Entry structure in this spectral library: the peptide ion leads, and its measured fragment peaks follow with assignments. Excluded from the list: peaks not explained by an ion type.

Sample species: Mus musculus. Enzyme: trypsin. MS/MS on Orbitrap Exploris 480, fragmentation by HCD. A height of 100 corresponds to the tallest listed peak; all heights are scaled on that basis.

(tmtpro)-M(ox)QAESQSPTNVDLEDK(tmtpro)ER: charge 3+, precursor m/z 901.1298
[175.120, 58] (y1)
[305.216, 41] (whole tag)
[368.737, 32] (y3++)
[452.252, 25] (b1)
[516.312, 31] (b2-CH4SO)
[547.314, 76] (y6++)
[587.350, 26] (b3-CH4SO)
[651.347, 21] (b3)
[716.393, 45] (b4-CH4SO)
[736.467, 59] (y3)
[780.391, 20] (b4)
[810.437, 49] (y11++)
[851.494, 31] (y4)
[853.956, 21] (y12++)
[867.424, 31] (b5)
[879.795, 65] (precursor-CH4SO+++)
[909.469, 20] (y13-NH3++)
[931.485, 25] (b6-CH4SO)
[980.539, 23] (y5)
[1018.517, 69] (b7-CH4SO)
[1082.515, 28] (b7)
[1093.623, 61] (y6)
[1191.623, 22] (y7-NH3)
[1208.651, 50] (y7)
[1307.720, 22] (y8)
[1421.763, 31] (y9)
[1544.760, 24] (b12-CH4SO)
[1619.869, 59] (y11)
[1620.869, 100] (y11 M+1)
Conf.: 0.99

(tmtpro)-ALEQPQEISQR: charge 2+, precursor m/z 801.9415
[158.093, 11] (y1-NH3)
[175.120, 65] (y1)
[303.179, 13] (y2)
[305.216, 49] (whole tag)
[355.163, 28] (EQP internal)
[376.254, 50] (b1)
[390.212, 13] (y3)
[489.338, 30] (b2)
[503.296, 38] (y4)
[618.380, 42] (b3)
[718.445, 16] (a4)
[746.441, 100] (b4)
[840.425, 21] (y7-NH3)
[857.452, 74] (y7)
[968.485, 25] (y8-NH3)
[985.510, 57] (y8)
[1100.596, 16] (b7)
[1114.553, 19] (y9)
[1213.677, 10] (b8)
[1227.639, 31] (y10)
Conf.: 0.90

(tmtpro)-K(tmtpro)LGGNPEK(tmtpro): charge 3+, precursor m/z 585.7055
[305.216, 29] (whole tag)
[339.213, 8] (y3++)
[369.264, 15] (b1++)
[425.806, 11] (b2++)
[451.323, 43] (y1)
[454.317, 8] (b3++)
[482.829, 9] (b4++)
[539.851, 49] (b5++)
[580.031, 10] (precursor-NH3+++)
[580.366, 23] (y2)
[652.899, 14] (b7++)
[677.420, 100] (y3)
[737.521, 15] (b1)
[791.467, 10] (y4)
[848.485, 13] (y5)
[905.507, 31] (y6)
[1018.592, 32] (y7)
[1078.693, 28] (b5)
Conf.: 0.99

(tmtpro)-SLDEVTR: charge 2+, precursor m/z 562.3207
[158.093, 21] (y1-NH3)
[175.120, 80] (y1)
[245.078, 7] (DE internal)
[259.142, 19] (y2-NH3)
[276.168, 8] (y2)
[305.216, 11] (whole tag)
[358.163, 6] (LDE internal)
[358.211, 5] (y3-NH3)
[375.237, 29] (y3)
[392.249, 8] (b1)
[486.269, 7] (y4-H2O)
[504.280, 100] (y4)
[505.334, 9] (b2)
[553.314, 5] (precursor-H2O++)
[619.305, 7] (y5)
[620.363, 36] (b3)
[721.412, 7] (a4)
[732.396, 7] (y6)
[749.405, 58] (b4)
[848.473, 14] (b5)
Conf.: 0.99

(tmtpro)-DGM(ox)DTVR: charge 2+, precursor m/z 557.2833
[158.093, 7] (y1-NH3)
[175.120, 38] (y1)
[257.163, 7] (y2-NH3)
[274.189, 8] (y2)
[358.211, 4] (y3-NH3)
[375.237, 42] (y3)
[392.248, 8] (a1)
[420.244, 9] (b1)
[477.266, 5] (b2)
[490.263, 7] (y4)
[525.284, 100] (precursor-CH4SO++)
[560.304, 3] (b3-CH4SO)
[624.304, 2] (b3)
[630.324, 44] (y6-CH4SO)
[675.331, 20] (b4-CH4SO)
[694.323, 5] (y6)
[739.330, 5] (b4)
[776.380, 10] (b5-CH4SO)
[875.451, 2] (b6-CH4SO)
[921.434, 3] (b6-H2O)
Conf.: 0.99

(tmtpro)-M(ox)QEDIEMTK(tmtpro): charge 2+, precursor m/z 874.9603
[305.215, 26] (whole tag)
[451.323, 36] (y1)
[452.252, 9] (b1)
[516.313, 8] (b2-CH4SO)
[552.371, 27] (y2)
[580.311, 5] (b2)
[645.357, 14] (b3-CH4SO)
[683.411, 21] (y3)
[760.385, 45] (b4-CH4SO)
[812.455, 27] (y4)
[824.384, 14] (b4)
[842.962, 100] (precursor-CH4SO++)
[925.539, 28] (y5)
[937.467, 5] (b5)
[1002.512, 42] (b6-CH4SO)
[1040.566, 16] (y6)
[1066.511, 8] (b6)
[1133.552, 12] (b7-CH4SO)
[1169.608, 9] (y7)
[1197.550, 4] (b7)
[1234.603, 12] (b8-CH4SO)
Conf.: 0.99